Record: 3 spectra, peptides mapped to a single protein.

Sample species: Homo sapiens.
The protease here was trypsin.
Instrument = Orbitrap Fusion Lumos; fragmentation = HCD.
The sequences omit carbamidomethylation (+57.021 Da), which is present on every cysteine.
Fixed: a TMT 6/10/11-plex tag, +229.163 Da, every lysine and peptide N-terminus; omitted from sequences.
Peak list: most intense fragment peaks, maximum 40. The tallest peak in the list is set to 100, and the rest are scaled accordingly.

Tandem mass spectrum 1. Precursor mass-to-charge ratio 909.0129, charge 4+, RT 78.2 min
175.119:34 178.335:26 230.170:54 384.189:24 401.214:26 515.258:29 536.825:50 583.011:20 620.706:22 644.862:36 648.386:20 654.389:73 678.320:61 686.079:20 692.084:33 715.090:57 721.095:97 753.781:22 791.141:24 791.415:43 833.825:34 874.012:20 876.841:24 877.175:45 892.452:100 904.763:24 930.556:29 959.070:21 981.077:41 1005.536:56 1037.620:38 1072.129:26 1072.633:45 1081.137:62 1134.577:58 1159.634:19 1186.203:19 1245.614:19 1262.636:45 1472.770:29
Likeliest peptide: KIEQDTDTKITISPLQELTLYNPER (very strong, 99%)
Peak assignments: 175.119 y1, 401.214 y3, 515.258 y4, 678.320 y5, 892.452 y7, 1005.536 y8, 1134.577 y9, 1262.636 y10, 1472.770 y12, 1072.633 b5, 536.825 b5++, 644.862 b7++, 874.012 b9++, 583.011 b9+++, 930.556 b10++, 620.706 b10+++, 981.077 b11++, 654.389 b11+++, 1037.620 b12++, 692.084 b12+++, 1081.137 b13++, 721.095 b13+++, 1186.203 b15++, 791.141 b15+++, 833.825 b16+++, 876.841 b17+++, 384.189 y3-NH3, 1245.614 y10-NH3, 1072.129 b13-H2O++, 904.763 parent-NH3++++, 230.170 tag ion, 877.175 b17+++ 13C

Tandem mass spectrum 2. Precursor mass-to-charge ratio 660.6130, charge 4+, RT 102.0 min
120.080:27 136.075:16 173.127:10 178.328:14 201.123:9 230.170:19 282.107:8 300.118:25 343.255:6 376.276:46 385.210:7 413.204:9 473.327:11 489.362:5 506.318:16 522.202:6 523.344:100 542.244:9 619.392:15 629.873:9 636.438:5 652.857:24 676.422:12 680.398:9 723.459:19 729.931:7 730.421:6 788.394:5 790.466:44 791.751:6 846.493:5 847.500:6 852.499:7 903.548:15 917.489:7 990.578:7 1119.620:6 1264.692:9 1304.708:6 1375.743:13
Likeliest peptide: LYIGNLSENAAPSDLESIFK (very strong, 99%)
Peak assignments: 376.276 y1, 523.344 y2, 723.459 y4, 852.499 y5, 1264.692 y9, 343.255 b1, 506.318 b2, 619.392 b3, 676.422 b4, 790.466 b5, 903.548 b6, 990.578 b7, 1119.620 b8, 1304.708 b10, 1375.743 b11, 173.127 int(LS-CO), 201.123 int(LS), 282.107 int(PSD-H2O), 300.118 int(PSD), 413.204 int(PSDL), 542.244 int(PSDLE), 120.080 F immonium, 136.075 Y immonium, 230.170 tag ion

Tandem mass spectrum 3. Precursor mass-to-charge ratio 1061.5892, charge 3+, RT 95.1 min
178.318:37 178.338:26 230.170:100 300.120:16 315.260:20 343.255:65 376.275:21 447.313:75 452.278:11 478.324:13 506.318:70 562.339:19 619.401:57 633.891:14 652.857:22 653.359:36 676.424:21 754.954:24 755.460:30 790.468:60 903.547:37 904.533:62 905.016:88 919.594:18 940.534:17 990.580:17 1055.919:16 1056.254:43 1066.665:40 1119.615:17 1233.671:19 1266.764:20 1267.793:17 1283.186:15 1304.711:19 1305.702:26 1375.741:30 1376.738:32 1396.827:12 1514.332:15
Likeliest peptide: LYIGNLSENAAPSDLESIFKDAK (very strong, 99%)
Peak assignments: 376.275 y1, 447.313 y2, 562.339 y3, 919.594 y4, 1066.665 y5, 1266.764 y7, 633.891 y7++, 754.954 y9++, 343.255 b1, 506.318 b2, 619.401 b3, 676.424 b4, 790.468 b5, 903.547 b6, 990.580 b7, 1119.615 b8, 1233.671 b9, 1304.711 b10, 1375.741 b11, 315.260 a1, 478.324 a2, 1055.919 parent-NH3+++, 300.120 int(PSD), 230.170 tag ion, 755.460 y9++ 13C, 1056.254 parent-NH3+++ 13C, 1376.738 b11 13C

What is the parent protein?
Insulin-like growth factor 2 mRNA-binding protein 3 (IGF2BP3, O00425).

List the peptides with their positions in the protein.
LYIGNLSENAAPSDLESIFK (4-23), LYIGNLSENAAPSDLESIFKDAK (4-26), KIEQDTDTKITISPLQELTLYNPER (301-325).

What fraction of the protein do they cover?
Coverage: 48 of 579 residues, 8%.